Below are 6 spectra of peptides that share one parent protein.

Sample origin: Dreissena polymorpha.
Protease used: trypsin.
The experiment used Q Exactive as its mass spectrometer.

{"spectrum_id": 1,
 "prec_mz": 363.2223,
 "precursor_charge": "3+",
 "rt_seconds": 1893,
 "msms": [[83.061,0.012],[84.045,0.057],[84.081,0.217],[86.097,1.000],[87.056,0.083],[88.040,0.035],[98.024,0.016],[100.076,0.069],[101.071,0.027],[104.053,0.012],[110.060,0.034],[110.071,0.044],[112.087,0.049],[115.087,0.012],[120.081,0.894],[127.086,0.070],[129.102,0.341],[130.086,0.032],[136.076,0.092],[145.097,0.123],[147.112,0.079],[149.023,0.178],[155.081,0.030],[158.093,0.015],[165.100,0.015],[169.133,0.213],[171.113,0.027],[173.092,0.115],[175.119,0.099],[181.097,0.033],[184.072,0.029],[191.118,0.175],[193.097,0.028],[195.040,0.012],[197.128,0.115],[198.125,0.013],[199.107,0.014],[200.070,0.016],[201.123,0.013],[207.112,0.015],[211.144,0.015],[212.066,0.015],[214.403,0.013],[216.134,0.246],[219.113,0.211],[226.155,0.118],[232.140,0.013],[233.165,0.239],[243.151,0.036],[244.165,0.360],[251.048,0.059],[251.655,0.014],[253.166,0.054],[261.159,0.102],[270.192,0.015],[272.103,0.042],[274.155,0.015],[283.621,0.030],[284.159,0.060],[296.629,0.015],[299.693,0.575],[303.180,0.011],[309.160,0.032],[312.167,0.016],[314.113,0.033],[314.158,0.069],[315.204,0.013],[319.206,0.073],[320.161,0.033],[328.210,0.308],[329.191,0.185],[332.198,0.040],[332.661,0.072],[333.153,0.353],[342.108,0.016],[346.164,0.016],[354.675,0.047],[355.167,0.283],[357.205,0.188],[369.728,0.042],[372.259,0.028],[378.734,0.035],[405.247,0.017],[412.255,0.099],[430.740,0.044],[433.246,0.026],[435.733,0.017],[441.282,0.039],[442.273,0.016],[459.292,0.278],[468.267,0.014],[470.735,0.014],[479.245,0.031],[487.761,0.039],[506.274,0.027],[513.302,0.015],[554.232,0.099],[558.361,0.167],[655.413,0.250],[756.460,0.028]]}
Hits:
#1 LFATPVSKPK (99%)
Ion assignments:
* 84.08 = imm K-NH3
* 86.10 = imm L/I
* 120.08 = imm F
* 129.10 = y1-H2O
* 130.09 = y1-NH3
* 145.10 = int. AT-CO
* 147.11 = y1
* 155.08 = int. AT-H2O
* 169.13 = int. PV-CO
* 171.11 = int. TP-CO
* 173.09 = int. AT
* 181.10 = int. TP-H2O
* 191.12 = int. FA-CO
* 197.13 = int. PV
* 198.13 = int. SK-H2O
* 199.11 = int. TP
* 216.13 = int. SK
* 219.11 = int. FA
* 226.16 = y2-H2O
* 233.17 = a2
* 243.15 = b2-H2O
* 244.17 = y2
* 261.16 = b2
* 284.16 = int. PVS
* 315.20 = int. VSK
* 319.21 = y6-H2O^2
* 320.16 = int. FAT
* 328.21 = y6^2
* 332.20 = b3
* 369.73 = y7-H2O^2
* 372.26 = y3
* 378.73 = y7^2
* 405.25 = y8-H2O^2
* 412.26 = int. PVSK
* 433.25 = b4
* 441.28 = y4-H2O
* 459.29 = y4
* 558.36 = y5
* 655.41 = y6
* 756.46 = y7

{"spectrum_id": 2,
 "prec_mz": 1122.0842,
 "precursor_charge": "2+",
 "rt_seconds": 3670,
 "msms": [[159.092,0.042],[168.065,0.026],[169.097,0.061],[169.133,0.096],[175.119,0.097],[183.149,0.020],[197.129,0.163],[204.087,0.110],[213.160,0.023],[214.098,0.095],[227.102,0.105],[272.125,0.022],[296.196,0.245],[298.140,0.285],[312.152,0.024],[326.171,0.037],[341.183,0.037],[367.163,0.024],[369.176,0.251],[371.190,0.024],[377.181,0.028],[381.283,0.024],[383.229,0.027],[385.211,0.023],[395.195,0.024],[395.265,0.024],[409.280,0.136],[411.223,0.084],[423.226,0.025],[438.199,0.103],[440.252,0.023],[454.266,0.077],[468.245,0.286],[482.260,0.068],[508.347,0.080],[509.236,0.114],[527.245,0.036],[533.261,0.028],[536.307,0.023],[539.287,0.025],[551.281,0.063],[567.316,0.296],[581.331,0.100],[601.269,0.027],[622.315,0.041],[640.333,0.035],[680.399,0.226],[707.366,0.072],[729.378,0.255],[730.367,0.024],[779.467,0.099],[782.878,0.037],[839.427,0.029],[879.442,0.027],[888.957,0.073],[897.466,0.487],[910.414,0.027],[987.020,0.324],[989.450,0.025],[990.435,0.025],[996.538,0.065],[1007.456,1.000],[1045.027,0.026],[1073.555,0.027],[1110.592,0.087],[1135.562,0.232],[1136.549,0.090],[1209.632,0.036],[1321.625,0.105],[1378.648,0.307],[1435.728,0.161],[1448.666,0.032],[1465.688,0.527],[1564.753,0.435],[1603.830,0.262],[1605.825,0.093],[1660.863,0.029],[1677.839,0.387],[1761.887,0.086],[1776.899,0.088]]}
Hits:
#1 APEAISAPAPEVNVPAPVQEEK (99%)
Ion assignments:
* 169.10 = b2
* 298.14 = b3
* 326.17 = int. PEV
* 341.18 = a4
* 369.18 = b4
* 395.20 = int. PAPE
* 411.22 = int. PEAI
* 454.27 = a5
* 482.26 = b5
* 533.26 = y4
* 551.28 = b6-H2O
* 622.32 = b7-H2O
* 640.33 = b7
* 729.38 = y6
* 879.44 = y8-H2O
* 897.47 = y8
* 996.54 = y9
* 1110.59 = y10
* 1209.63 = y11
* 1435.73 = y13
* 1603.83 = y15
* 1761.89 = y17

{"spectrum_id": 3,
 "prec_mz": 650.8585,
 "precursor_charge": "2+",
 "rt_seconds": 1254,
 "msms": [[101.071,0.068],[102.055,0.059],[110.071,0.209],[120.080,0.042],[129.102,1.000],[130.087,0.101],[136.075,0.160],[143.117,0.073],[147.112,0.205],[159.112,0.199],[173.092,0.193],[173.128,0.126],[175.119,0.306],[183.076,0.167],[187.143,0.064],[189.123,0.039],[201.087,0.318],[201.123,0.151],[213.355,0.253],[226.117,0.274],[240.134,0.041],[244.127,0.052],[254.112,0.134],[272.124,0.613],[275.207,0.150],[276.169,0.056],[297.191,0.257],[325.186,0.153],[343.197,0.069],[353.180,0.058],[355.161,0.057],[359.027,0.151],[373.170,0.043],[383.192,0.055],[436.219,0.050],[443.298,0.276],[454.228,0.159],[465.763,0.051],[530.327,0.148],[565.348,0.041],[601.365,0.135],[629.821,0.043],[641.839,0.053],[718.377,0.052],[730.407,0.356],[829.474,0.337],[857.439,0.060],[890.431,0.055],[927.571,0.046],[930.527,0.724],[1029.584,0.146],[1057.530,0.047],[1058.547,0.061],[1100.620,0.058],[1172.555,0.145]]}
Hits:
#1 EAAVTVEASPAKK (99%)
Ion assignments:
* 102.06 = a1
* 129.10 = y1-H2O
* 130.09 = y1-NH3
* 147.11 = y1
* 173.09 = a2
* 173.13 = int. VT-CO
* 183.08 = b2-H2O
* 201.09 = b2
* 201.12 = int. VT
* 244.13 = a3
* 254.11 = b3-H2O
* 272.12 = b3
* 275.21 = y2
* 297.19 = int. PAK
* 343.20 = int. AAVT
* 353.18 = b4-H2O
* 443.30 = y4
* 454.23 = b5-H2O
* 465.76 = y9^2
* 530.33 = y5
* 601.37 = y6
* 730.41 = y7
* 829.47 = y8
* 930.53 = y9
* 1029.58 = y10
* 1100.62 = y11

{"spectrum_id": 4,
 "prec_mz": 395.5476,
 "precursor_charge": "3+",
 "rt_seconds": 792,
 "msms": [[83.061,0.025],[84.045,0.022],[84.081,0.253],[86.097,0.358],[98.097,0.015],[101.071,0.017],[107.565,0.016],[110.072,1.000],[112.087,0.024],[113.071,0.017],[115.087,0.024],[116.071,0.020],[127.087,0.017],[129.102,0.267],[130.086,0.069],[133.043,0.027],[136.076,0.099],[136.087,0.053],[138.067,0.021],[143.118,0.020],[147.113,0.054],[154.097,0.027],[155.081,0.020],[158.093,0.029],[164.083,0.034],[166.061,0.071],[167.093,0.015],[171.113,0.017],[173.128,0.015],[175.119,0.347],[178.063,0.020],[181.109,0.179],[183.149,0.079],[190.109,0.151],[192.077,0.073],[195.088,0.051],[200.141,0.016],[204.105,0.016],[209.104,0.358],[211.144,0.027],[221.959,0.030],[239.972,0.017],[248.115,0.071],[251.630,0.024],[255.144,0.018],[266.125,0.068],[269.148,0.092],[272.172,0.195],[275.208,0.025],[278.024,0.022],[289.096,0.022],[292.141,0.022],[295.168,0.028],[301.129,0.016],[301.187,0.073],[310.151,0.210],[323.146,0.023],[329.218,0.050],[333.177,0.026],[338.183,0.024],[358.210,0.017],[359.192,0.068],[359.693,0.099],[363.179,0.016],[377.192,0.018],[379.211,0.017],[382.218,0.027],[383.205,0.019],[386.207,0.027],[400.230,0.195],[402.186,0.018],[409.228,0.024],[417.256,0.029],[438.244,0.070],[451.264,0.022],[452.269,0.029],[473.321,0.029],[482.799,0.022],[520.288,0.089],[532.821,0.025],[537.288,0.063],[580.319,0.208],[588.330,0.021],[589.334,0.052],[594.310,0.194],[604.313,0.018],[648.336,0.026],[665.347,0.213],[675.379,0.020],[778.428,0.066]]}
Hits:
#1 HATPLAGHQPR (99%)
Ion assignments:
* 84.05 = imm Q-NH3
* 86.10 = imm L/I
* 101.07 = imm Q
* 110.07 = imm H
* 112.09 = imm R-NH3
* 158.09 = y1-NH3
* 167.09 = int. GH-CO
* 175.12 = y1
* 181.11 = a2
* 183.15 = int. PL-CO
* 195.09 = int. GH
* 204.11 = b4^2
* 209.10 = b2
* 211.14 = int. PL
* 255.14 = y2-NH3
* 266.13 = int. HQ
* 269.15 = y4^2
* 272.17 = y2
* 292.14 = b3-H2O
* 310.15 = b3
* 323.15 = int. GHQ
* 333.18 = y6^2
* 363.18 = int. HQP
* 379.21 = int. LAGH
* 382.22 = y3-H2O
* 383.21 = y3-NH3
* 400.23 = y3
* 438.24 = y8^2
* 520.29 = b5
* 537.29 = y4
* 594.31 = y5
* 665.35 = y6
* 778.43 = y7

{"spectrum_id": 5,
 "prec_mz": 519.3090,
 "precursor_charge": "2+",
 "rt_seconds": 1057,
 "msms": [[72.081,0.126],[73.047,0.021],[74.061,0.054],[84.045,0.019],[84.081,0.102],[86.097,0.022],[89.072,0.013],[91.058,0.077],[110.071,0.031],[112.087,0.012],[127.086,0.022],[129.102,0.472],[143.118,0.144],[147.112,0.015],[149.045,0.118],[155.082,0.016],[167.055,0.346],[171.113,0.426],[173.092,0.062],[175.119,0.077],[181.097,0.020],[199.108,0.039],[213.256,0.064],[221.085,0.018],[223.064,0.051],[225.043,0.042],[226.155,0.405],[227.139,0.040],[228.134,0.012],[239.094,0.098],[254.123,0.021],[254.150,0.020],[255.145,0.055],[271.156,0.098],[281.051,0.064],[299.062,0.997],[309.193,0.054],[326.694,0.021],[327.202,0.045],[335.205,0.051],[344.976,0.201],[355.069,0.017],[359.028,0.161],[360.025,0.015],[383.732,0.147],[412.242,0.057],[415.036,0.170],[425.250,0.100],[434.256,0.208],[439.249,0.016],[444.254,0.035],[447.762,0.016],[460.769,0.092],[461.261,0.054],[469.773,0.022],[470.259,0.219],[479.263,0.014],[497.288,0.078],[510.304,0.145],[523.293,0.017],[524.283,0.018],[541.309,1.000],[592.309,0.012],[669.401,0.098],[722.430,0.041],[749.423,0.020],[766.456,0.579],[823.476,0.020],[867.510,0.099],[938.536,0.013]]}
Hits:
#1 VATPKPATPR (99%)
Ion assignments:
* 72.08 = imm V
* 74.06 = imm T
* 84.08 = imm K-NH3
* 112.09 = imm R-NH3
* 143.12 = a2
* 155.08 = int. AT-H2O
* 171.11 = b2
* 173.09 = int. AT
* 175.12 = y1
* 181.10 = int. TP-H2O
* 199.11 = int. TP
* 226.16 = int. PK
* 254.15 = b3-H2O
* 255.15 = y2-NH3
* 271.16 = y5^2
* 309.19 = int. TPK-H2O
* 326.69 = y6-NH3^2
* 327.20 = int. TPK
* 335.21 = y6^2
* 383.73 = b8^2
* 425.25 = y8-H2O^2
* 434.26 = y8^2
* 444.25 = y4
* 460.77 = y9-H2O^2
* 461.26 = y9-NH3^2
* 469.77 = y9^2
* 510.30 = parent-H2O^2
* 523.29 = y5-H2O
* 524.28 = y5-NH3
* 541.31 = y5
* 669.40 = y6
* 749.42 = b8-NH3
* 766.46 = b8
* 867.51 = y8
* 938.54 = y9

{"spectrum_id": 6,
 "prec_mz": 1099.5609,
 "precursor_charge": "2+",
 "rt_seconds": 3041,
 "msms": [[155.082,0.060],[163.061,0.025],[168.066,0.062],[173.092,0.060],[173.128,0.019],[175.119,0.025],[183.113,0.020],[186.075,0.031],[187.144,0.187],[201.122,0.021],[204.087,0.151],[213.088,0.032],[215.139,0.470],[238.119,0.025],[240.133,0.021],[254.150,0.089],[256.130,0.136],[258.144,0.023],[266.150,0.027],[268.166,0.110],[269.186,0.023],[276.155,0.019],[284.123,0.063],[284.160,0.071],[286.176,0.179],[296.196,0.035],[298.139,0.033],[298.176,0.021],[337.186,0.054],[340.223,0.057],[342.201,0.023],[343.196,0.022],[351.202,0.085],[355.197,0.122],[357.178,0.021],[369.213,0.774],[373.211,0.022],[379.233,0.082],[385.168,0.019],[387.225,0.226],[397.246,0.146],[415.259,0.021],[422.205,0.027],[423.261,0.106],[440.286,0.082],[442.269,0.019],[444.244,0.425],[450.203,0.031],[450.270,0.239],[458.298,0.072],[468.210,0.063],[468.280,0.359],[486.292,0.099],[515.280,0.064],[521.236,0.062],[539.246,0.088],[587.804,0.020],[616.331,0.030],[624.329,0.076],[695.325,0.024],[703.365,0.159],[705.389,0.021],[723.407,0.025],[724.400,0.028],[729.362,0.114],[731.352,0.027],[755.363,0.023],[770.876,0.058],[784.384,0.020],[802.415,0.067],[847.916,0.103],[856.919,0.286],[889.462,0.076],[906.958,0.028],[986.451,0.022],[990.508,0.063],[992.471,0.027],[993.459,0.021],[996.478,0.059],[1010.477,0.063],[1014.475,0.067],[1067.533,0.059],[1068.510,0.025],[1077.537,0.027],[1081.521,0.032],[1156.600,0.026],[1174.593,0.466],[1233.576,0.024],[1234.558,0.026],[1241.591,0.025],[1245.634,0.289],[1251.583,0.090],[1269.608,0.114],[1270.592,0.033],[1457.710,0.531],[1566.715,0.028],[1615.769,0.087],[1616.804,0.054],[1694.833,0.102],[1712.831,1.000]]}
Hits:
#1 TLATVPGTPDAPSTSVSTAPAEK (99%)
Ion assignments:
* 155.08 = int. PG
* 173.09 = int. AT
* 173.13 = int. TV-CO
* 183.11 = int. TV-H2O
* 187.14 = a2
* 201.12 = int. TV
* 213.09 = int. PD
* 215.14 = b2
* 238.12 = int. PGT-H2O
* 240.13 = int. APA
* 254.15 = int. VPG
* 256.13 = int. PGT
* 258.14 = y2-H2O
* 268.17 = b3-H2O
* 276.16 = y2
* 284.12 = int. PDA
* 286.18 = b3
* 298.14 = int. PAE
* 298.18 = int. TVP
* 355.20 = int. TVPG
* 357.18 = int. APST
* 369.21 = b4-H2O
* 387.23 = b4
* 444.24 = y4
* 458.30 = a5
* 468.21 = int. PGTPD
* 468.28 = b5-H2O
* 486.29 = b5
* 515.28 = y5
* 539.25 = int. PGTPDA
* 587.80 = y12^2
* 616.33 = y6
* 703.37 = y7
* 723.41 = b8-H2O
* 729.36 = y15^2
* 770.88 = y16-H2O^2
* 847.92 = y18-H2O^2
* 856.92 = y18^2
* 889.46 = y9
* 990.51 = y10
* 1077.54 = y11
* 1174.59 = y12
* 1245.63 = y13
* 1457.71 = y15
* 1615.77 = y17
* 1694.83 = y18-H2O
* 1712.83 = y18

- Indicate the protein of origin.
  FHA domain-containing protein (DPMN_065973, A0A9D3YWY0).